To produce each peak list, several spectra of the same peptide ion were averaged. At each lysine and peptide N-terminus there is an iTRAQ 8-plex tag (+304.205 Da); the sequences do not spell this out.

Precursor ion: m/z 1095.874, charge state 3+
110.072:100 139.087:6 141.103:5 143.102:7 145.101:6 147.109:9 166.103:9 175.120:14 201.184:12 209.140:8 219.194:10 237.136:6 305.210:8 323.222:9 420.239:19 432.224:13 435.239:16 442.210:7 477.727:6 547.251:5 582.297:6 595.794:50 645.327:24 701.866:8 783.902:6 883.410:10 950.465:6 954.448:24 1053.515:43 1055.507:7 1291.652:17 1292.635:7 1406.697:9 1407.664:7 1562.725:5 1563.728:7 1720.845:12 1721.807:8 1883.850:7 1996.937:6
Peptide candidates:
* DYGNEAVHVLYGTGVDGGNITNSNVPYR [0.99]
Modified residues: only the fixed ones
Formula: C136[13C]7H217N40[15N]O48
Monoisotopic mass: 3284.6005 Da
Share of listed intensity explained: 74%
Cleavages seen: 14 of 27
Taxon: Escherichia coli
Residues whose order the peaks leave open: Y2-E5, G12-T13, G14-V15, G17-I20, T21-V25, P26-Y27
Annotated peaks:
110.072 100 H immonium
139.087 6 ?
141.103 5 ?
143.102 7 ?
145.101 6 ?
147.109 9 ?
166.103 9 ?
175.120 14 y1
201.184 12 ?
209.140 8 VH-CO internal
219.194 10 ?
237.136 6 VH internal
305.210 8 cleaved tag
323.222 9 ?
420.239 19 b1
432.224 13 ?
435.239 16 y3
442.210 7 ?
477.727 6 ?
547.251 5 ?
582.297 6 ?
595.794 50 b8++
645.327 24 b9++
701.866 8 b10++
783.902 6 ?
883.410 10 b5
950.465 6 y8
954.448 24 b6
1053.515 43 b7
1055.507 7 ?
1291.652 17 y12
1292.635 7 y12 13C
1406.697 9 y13
1407.664 7 ?
1562.725 5 y15
1563.728 7 y15 13C
1720.845 12 y17
1721.807 8 ?
1883.850 7 y18
1996.937 6 y19

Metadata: Source species: Escherichia coli. How were the ions fragmented? By HCD.